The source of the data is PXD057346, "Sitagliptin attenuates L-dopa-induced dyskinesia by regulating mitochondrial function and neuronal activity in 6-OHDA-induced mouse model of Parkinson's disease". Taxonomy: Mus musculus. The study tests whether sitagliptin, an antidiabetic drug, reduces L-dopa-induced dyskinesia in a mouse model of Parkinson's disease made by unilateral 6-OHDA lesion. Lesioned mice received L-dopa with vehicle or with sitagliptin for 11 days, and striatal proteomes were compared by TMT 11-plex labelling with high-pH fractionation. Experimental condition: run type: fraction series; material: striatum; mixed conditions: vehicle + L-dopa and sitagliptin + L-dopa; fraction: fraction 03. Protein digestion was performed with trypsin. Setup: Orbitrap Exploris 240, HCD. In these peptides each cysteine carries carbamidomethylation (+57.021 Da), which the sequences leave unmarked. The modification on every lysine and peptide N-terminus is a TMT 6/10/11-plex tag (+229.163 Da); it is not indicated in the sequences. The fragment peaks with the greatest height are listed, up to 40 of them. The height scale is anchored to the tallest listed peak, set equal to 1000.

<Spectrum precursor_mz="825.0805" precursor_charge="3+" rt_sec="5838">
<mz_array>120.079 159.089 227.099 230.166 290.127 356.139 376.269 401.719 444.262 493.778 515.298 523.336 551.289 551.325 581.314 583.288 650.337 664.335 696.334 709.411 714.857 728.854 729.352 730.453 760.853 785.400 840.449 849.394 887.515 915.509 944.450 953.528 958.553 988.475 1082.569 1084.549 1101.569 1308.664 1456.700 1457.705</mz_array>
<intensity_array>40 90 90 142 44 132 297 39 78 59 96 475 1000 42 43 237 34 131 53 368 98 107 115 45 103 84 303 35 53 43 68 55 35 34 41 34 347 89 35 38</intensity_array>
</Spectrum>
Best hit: M[Oxidation]REFGIADPEEIMWFK
Reliability: fairly confident, 90%
Mods: oxidation on M1
Theoretical neutral mass: 2472.2587 Da
Precursor mass error: -15.8 ppm
Share of listed intensity explained: 57%
Backbone bonds with an ion: 7 of 15
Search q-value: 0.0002
Peaks accounted for: 523.34: y2, 709.41: y3, 1101.57: b8-CH4SO, 840.45: y4, 376.27: y1, 583.29: b8²⁺, 230.17: cleaved tag, 356.14: internal PEE, 760.85: b11²⁺, 159.09: Imm-W, 227.10: internal PE, 1308.66: y8, 953.53: y5, 696.33: b10²⁺, 915.51: b6-CH4SO, 1082.57: y6, 120.08: Imm-F, 1457.71: b11-CH4SO 13C, 1456.70: b11-CH4SO, 849.39: b5-NH3